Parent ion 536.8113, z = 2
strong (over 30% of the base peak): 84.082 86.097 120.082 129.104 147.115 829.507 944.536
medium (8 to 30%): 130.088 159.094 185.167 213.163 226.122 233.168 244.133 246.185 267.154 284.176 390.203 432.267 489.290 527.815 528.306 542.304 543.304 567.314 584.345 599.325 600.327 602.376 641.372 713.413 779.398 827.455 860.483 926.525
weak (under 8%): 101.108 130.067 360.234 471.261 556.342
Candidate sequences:
  KDGGILGWVK (0.99)
Formula: C50H81N13O13
Precursor mass error: +0.3 ppm
Matched intensity: 64%
Bonds covered: 7 of 9
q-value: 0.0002
Order not shown by the fragments: G3-I5
Annotated peaks: 84.082 = imm(K-NH3), 86.097 = imm(L/I), 101.108 = a(1)+, 129.104 = y(1)-H2O+, 130.088 = y(1)-NH3+, 147.115 = y(1)+, 159.094 = imm(W), 226.122 = b(2)-H2O+, 244.133 = b(2)+, 246.185 = y(2)+, 432.267 = y(3)+, 471.261 = b(5)+, 489.290 = y(4)+, 527.815 = precursor-H2O++, 528.306 = precursor-NH3++, 584.345 = b(6)+, 602.376 = y(5)+, 641.372 = b(7)+, 827.455 = b(8)+, 829.507 = y(8)+, 926.525 = b(9)+, 944.536 = y(9)+

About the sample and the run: The sample analysed here came from Arabidopsis thaliana. Conditions of this sample: genotype: DCS3 overexpression (HA tag); treatment: immunoprecipitation bait DCS3 (HA tag). Digest: trypsin. Instrument: Orbitrap Fusion (fragmentation by HCD).